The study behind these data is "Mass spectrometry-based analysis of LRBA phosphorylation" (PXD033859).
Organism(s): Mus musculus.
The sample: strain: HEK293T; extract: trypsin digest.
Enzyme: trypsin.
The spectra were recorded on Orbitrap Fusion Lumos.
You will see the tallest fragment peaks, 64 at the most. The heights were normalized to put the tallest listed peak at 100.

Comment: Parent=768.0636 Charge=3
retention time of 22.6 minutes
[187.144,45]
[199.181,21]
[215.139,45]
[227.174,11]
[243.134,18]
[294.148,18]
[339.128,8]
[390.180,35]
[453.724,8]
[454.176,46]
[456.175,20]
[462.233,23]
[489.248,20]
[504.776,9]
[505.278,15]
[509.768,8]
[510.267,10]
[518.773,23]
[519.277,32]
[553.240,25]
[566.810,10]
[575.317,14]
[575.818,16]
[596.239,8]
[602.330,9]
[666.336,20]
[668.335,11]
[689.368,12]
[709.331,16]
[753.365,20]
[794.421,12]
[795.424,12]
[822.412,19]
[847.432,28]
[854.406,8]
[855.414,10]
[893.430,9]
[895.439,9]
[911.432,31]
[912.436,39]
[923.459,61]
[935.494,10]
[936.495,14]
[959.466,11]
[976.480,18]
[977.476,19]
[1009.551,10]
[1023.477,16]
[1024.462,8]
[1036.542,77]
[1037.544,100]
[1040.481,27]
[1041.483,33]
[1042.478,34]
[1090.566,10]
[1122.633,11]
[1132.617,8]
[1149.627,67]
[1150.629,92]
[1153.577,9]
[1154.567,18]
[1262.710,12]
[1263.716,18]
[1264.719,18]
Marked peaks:
187.144	a(2)
199.181	int LL-CO
215.139	b(2)
227.174	int LL
243.134	int EL
294.148	y(2)
390.180	y(3)-CH4SO
453.724	b(9)-NH3^2
454.176	y(3)
462.233	b(9)^2
489.248	y(4)-CH4SO
509.768	b(10)-H2O^2
510.267	b(10)-NH3^2
518.773	b(10)^2
553.240	y(4)
566.810	b(11)-NH3^2
575.317	b(11)^2
575.818	b(11)^2 isotope
602.330	y(5)-CH4SO
666.336	y(5)
689.368	y(6)-CH4SO
753.365	y(6)
794.421	b(8)
795.424	b(8) isotope
847.432	y(15)^2
854.406	y(7)
893.430	y(8)-H2O
911.432	y(8)
923.459	b(9)
959.466	y(17)^2
976.480	y(9)-CH4SO
977.476	y(9)-CH4SO isotope
1036.542	b(10)
1040.481	y(9)
1041.483	y(9) isotope
1042.478	y(9) 2nd isotope
1132.617	b(11)-NH3
1149.627	b(11)
1150.629	b(11) isotope
1153.577	y(10)
1262.710	b(12)
1263.716	b(12) isotope
1264.719	b(12) 2nd isotope
Best match: TLLGSHGQELLIEGTSLVC[Carbamidomethyl]M[Oxidation]K
Est. probability: 0.99
Not ruled out: none close
Mods: carbamidomethylation on C19 and oxidation on M20; Formula: C98H168N26O33S2; Calculated monoisotopic mass: 2301.1709 Da; Bond coverage: 15 of 20; Protein's organism: Mus musculus; Observed mass: 2301.169 Da